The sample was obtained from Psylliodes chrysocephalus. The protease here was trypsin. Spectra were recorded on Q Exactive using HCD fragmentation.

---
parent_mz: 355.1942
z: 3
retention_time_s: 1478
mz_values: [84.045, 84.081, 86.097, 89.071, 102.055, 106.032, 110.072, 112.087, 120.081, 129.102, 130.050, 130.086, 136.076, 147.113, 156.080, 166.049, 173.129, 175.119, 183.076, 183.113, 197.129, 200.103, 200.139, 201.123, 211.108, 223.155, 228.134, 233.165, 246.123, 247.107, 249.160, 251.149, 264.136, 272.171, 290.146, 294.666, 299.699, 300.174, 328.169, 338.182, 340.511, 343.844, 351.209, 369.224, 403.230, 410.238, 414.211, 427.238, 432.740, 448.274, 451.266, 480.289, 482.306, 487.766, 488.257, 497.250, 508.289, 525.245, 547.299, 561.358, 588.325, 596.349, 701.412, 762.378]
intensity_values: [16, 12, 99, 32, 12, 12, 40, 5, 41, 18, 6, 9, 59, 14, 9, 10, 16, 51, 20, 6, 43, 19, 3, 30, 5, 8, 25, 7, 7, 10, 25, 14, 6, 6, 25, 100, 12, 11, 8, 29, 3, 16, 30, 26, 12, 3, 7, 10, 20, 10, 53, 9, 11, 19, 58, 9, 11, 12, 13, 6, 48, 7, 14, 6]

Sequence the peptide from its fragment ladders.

Precursor (3+) at m/z 355.1942: neutral mass 1062.561 Da.

The y ions, taken from the C-terminus, build up from water plus a proton (19.018):
y1 175.119: +156.101 = R
y2 338.182: +163.063 = Y
y3 451.266: +113.084 = L/I
y4 588.325: +137.059 = H
y5 701.412: +113.087 = L/I
Beyond the last y ion, up to the whole peptide (MH+): 362.16 = residues not identified by this step

Partial sequence: (362.16 Da)LHLYR. Read L as L or I.

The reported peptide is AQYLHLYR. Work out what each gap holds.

362.16 Da is AQY, whose residues add up to 362.159.
Total: 1062.561 Da calculated, 1062.561 Da from the precursor.

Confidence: 99%
Annotated peaks:
immonium Q-NH3	84.05
immonium L/I	86.10
immonium H	110.07
immonium R-NH3	112.09
immonium Y	136.08
y1	175.12
b2-NH3	183.08
b2	200.10
internal LH-CO	223.16
internal LH	251.15
y4^2	294.67
y2	338.18
y5^2	351.21
internal YLH	414.21
y6^2	432.74
y3	451.27
y7-NH3^2	488.26
y4	588.33
y5	701.41